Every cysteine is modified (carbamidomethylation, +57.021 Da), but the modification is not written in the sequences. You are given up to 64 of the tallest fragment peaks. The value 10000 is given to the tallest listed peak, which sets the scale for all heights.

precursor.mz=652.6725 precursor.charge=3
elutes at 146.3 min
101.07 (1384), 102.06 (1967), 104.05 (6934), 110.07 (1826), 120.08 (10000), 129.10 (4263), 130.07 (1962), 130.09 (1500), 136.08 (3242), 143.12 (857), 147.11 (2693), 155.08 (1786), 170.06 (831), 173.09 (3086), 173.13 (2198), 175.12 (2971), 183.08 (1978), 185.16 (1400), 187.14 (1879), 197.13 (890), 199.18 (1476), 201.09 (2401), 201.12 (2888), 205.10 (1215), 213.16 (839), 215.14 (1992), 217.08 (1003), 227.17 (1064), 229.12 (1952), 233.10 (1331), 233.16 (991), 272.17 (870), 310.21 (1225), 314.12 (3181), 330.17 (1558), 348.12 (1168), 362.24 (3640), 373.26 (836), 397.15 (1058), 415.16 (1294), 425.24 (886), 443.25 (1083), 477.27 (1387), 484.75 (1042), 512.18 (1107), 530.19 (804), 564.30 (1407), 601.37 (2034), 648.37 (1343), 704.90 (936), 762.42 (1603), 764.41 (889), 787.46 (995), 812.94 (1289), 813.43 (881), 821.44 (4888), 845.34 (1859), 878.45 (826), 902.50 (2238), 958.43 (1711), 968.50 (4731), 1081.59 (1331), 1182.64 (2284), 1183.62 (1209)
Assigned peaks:
ion	m/z
y1	147.11
y3	362.24
y4	477.27
y5	564.30
y7	764.41
y8	821.44
y9	968.50
y9^2	484.75
y10	1081.59
y11	1182.64
y12^2	648.37
y13^2	704.90
y14^2	762.42
y15^2	812.94
y16^2	878.45
b2	201.09
y1-H2O	129.10
y1-NH3	130.09
b2-H2O	183.08
b3-H2O	314.12
b4-H2O	415.16
b5-H2O	530.19
a1	102.06
a2	173.09
int. LS-CO	173.13
int. IT-CO	187.14
int. IT-H2O	197.13
int. II-CO	199.18
int. LS	201.12
int. MT-CO	205.10
int. IT	215.14
int. TD	217.08
int. II	227.17
int. DI	229.12
int. MT	233.10
int. TDI	330.17
int. MTD	348.12
int. TDII	443.25
imm(M)	104.05
imm(F)	120.08
Candidates, best first:
  EAMTDIITLFGLSSN[Deamidated]SKK [0.99]
Modified residues: deamidation on N15; Formula: C85H142N20O30S; Monoisotopic mass: 1954.9921 Da; Share of listed intensity explained: 72%; Protein: Carnitine O-palmitoyltransferase 1, liver isoform (CPT1A, P50416); Residues: 756-773; Measured neutral mass: 1954.996 Da; Residues the ladder does not order: E1-A2, L12-S13, S16-K17

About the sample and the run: organism=Homo sapiens. The sample: strain: primary erythroid progenitor (CFU-E) cells; material: whole cell lysate; clinical group: healthy donor; treatment: unstimulated, growth factor deprived; method: label-free LC-MS/MS, Q Exactive. Digestion: trypsin. Which fragmentation method? HCD.